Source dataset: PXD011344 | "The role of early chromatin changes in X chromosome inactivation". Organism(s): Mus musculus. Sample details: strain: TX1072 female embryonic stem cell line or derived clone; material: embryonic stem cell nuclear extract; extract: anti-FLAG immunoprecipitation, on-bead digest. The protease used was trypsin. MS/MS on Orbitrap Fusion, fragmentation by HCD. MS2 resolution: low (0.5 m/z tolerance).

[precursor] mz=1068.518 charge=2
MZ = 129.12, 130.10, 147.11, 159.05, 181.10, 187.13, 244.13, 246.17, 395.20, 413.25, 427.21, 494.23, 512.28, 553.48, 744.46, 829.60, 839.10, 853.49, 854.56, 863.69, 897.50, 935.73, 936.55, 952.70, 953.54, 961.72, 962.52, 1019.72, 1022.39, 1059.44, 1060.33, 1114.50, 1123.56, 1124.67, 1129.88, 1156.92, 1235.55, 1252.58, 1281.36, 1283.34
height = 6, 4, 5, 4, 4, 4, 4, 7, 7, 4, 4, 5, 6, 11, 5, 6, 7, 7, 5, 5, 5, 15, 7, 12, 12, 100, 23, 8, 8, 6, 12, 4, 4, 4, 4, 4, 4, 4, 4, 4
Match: VDPTVENEETFMNRVEVK - almost certain
Modified residues: none; Elemental formula: C91H146N24O33S; Monoisotopic mass: 2135.0205 Da; Species: Mus musculus; Measured neutral mass: 2135.021 Da; Order taken from the database: V1-D2, P3-T4, E6-E8, F11-M12, N13-E16
Peak identities: 129.12 [y1-H2O+], 147.11 [y1+], 187.13 [a2+], 246.17 [y2+], 395.20 [b4-H2O+], 413.25 [b4+], 494.23 [b5-H2O+], 512.28 [b5+], 553.48 [y9-H2O++], 744.46 [y6+], 853.49 [y14-H2O++], 952.70 [y16-H2O++], 961.72 [y16++], 1059.44 [precursor-H2O++], 1060.33 [precursor-NH3++], 1114.50 [b10+], 1123.56 [y9+], 1235.55 [y10-NH3+], 1252.58 [y10+]